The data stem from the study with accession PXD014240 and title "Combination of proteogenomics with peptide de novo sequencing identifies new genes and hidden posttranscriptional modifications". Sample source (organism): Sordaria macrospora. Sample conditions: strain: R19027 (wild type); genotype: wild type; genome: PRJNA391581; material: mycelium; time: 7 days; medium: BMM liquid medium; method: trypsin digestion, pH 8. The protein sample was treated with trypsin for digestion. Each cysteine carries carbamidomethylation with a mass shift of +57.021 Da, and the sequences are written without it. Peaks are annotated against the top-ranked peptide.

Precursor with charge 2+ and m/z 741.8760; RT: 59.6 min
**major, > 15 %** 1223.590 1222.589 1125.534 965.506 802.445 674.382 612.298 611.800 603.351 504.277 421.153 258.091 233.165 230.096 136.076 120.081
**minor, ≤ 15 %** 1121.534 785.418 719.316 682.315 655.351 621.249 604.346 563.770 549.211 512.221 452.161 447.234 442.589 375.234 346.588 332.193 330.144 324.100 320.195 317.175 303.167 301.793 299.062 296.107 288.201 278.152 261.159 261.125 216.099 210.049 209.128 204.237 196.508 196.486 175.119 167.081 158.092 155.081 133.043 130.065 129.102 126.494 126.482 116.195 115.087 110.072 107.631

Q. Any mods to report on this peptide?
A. No, none.

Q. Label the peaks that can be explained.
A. 175.119 = y1 +R; 288.201 = y2 +L; 375.234 = y3 +S; 504.277 = y4 +E; 603.351 = y5 +V; 674.382 = y6 +A; 802.445 = y7 +Q; 965.506 = y8 +Y; 1125.534 = y9 +C; 1222.589 = y10 +P; 611.800 = y10^2; 261.159 = b2 +FL; 158.092 = y1-NH3; 785.418 = y7-NH3; 233.165 = a2; 230.096 = PC-CO internal; 258.091 = PC internal; 296.107 = CY-CO internal; 324.100 = CY internal; 421.153 = PCY internal; 452.161 = CYQ internal; 549.211 = PCYQ internal; 719.316 = PCYQAV internal; 120.081 = imm F; 133.043 = imm C(cam); 136.076 = imm Y

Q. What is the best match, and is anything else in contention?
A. FLPCYQAVESLR
Reliability: high, 99%
Not ruled out: none found

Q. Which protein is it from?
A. Uncharacterized protein (SMACR_06038, A0A8S8ZFW5), residues 380 to 391.

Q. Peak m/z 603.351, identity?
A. The identity of the m/z 603.351 peak is y5: the last 5 residues (VESLR), charge 1+.

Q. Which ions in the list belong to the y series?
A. y1, y2, y3, y4, y5, y6, y7, y8, y9 and y10.

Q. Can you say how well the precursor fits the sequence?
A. theoretical_mz=741.8741; error=+2.5 ppm.